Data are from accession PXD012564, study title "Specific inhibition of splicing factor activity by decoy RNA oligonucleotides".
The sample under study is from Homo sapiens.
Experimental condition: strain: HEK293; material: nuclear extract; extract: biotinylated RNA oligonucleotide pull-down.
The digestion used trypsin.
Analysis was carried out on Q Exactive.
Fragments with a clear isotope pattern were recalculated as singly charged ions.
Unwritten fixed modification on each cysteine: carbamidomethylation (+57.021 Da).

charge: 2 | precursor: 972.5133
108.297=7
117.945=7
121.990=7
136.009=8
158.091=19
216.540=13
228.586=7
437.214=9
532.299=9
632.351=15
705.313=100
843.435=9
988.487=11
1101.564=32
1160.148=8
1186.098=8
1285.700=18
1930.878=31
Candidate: VAGPNGYAILLAVPGSSDSR - uncertain, 60%; none of these - uncertain, 40%
Annotation: 158.091 [y1-NH3] | 705.313 [y7] | 843.435 [b9] | 988.487 [y10] | 1285.700 [y13]